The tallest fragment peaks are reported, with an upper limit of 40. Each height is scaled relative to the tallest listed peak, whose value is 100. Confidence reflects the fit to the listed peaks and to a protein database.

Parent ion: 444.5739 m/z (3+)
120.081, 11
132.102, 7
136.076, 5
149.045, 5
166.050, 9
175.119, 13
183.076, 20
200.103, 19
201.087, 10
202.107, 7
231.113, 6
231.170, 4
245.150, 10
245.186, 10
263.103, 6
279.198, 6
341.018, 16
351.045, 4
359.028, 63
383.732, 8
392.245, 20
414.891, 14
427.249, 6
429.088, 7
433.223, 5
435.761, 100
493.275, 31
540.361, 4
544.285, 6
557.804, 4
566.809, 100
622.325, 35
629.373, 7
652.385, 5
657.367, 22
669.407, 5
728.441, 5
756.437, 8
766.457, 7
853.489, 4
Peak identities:
immonium F: 120.081
y1: 175.119
b2-NH3: 183.076
b2: 200.103
internal FD: 263.103
y4(2+): 279.198
y6-NH3(2+): 383.732
y6(2+): 392.245
y7-NH3(2+): 427.249
y7(2+): 435.761
y8(2+): 493.275
y4-NH3: 540.361
y9-H2O(2+): 557.804
y9(2+): 566.809
y10-NH3(2+): 622.325
y5-NH3: 669.407
y6-NH3: 766.457
y7-NH3: 853.489
Proposed sequence: AQFDSPEILRR, probability 99%
Modified residues: none
Formula: C58H94N18O18
Monoisotopic mass: 1330.6993 Da
Mass error: +0.4 ppm
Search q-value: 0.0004
Protein match: Gamma-tubulin complex component 3 (TUBGCP3, Q96CW5)
Position in protein: 610-620
Protein's organism: Homo sapiens
Neutral mass: 1330.700 Da
Residues the ladder does not order: A1-Q2, P6-E7, I8-R10

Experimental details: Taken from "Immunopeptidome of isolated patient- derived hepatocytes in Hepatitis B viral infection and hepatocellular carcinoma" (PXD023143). The biological material was derived from Homo sapiens. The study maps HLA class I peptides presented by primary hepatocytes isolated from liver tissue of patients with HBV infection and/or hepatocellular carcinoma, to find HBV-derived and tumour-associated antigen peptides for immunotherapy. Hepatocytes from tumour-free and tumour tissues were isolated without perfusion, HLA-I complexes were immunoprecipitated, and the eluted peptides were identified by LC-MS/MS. No enzymatic digestion preceded the measurement of these peptides. MS2 spectra: HCD, acquired on Orbitrap Fusion Lumos.